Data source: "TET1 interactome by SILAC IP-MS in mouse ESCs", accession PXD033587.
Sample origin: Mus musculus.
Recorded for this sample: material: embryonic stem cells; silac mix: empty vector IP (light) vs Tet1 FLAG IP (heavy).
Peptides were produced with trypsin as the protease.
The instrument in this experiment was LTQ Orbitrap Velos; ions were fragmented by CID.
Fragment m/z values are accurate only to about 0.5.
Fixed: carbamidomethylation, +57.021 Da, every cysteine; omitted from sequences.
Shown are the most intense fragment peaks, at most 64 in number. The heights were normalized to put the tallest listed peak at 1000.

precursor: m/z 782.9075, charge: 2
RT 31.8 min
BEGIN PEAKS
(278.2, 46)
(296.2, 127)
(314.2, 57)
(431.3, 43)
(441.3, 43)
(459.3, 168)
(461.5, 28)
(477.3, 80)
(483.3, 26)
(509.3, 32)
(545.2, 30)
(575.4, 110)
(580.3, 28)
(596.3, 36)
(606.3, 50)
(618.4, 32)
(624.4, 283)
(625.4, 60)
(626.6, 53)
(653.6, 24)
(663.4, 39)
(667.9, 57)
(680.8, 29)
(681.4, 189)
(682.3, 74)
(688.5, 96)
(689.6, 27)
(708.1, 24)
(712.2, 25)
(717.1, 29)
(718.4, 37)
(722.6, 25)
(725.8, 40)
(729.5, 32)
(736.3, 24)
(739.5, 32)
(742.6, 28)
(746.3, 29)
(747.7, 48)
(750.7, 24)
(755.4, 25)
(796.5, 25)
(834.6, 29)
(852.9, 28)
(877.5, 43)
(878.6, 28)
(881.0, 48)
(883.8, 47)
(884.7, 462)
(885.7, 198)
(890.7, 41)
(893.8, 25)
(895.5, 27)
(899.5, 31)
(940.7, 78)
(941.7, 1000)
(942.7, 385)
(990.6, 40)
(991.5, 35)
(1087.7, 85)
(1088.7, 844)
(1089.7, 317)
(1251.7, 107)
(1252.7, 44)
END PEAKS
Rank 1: DPTYFGPVLNYLR[Label:13C(6)15N(4)]
Estimated confidence: 99%
Competing matches: nothing close
Elemental formula: C68[13C]6H107N13[15N]4O20; Share of listed intensity explained: 80%; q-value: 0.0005; Protein: BTB/POZ domain-containing protein KCTD5 (Kctd5, Q8VC57); Location: 95-107; Protein's organism: Mus musculus
Peak identities: 461.5 is y3+, 575.4 is y4+, 688.5 is y5+, 884.7 is y7+, 941.7 is y8+, 1088.7 is y9+, 1251.7 is y10+, 314.2 is b3+, 477.3 is b4+, 624.4 is b5+, 681.4 is b6+, 877.5 is b8+, 990.6 is b9+, 296.2 is b3-H2O+, 459.3 is b4-H2O+, 606.3 is b5-H2O+, 663.4 is b6-H2O+, 1087.7 is b10-NH3+, 596.3 is a5+, 625.4 is b5+ M+1, 682.3 is b6+ M+1, 689.6 is y5+ M+1, 878.6 is b8+ M+1, 885.7 is y7+ M+1, 942.7 is y8+ M+1, 1089.7 is y9+ M+1, 1252.7 is y10+ M+1